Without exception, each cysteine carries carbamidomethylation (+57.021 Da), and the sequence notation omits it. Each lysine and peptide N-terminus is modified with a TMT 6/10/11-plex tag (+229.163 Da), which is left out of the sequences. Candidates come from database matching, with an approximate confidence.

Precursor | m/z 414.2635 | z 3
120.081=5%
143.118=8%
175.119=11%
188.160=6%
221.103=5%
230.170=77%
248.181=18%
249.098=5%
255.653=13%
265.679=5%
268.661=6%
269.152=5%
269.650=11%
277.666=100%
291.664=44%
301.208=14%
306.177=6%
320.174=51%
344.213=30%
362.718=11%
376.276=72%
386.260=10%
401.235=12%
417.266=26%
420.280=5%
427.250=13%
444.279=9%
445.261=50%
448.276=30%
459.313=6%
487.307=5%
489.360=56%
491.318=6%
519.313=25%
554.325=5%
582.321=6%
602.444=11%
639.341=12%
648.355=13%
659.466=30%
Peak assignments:
  376.276 y1+
  489.360 y2+
  602.444 y3+
  659.466 y4+
  344.213 b1+
  445.261 b2+
  582.321 b3+
  291.664 b3++
  639.341 b4+
  320.174 b4++
  427.250 b2-H2O+
  417.266 a2+
  554.325 a3+
  230.170 tag ion
Candidates, best first:
1. NTHGLIK (99%)
PTMs: only the fixed ones
Chemical formula: C50[13C]8H99N13[15N]2O14
Error: -1.5 ppm
Explained intensity: 58%
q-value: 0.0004
From protein: Focadhesin (FOCAD, Q5VW36)
Position in protein: 97-103
Taxon: Homo sapiens

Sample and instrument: Origin (species): Homo sapiens. Sample details: material: lung tissue; clinical group: never-smoker lung adenocarcinoma without EGFR or ALK alteration; extract: tryptic peptides, high-pH reversed-phase fraction, global proteome; fraction: 11. Peptides were generated by digestion with trypsin. MS2 spectra: HCD, acquired on Q Exactive.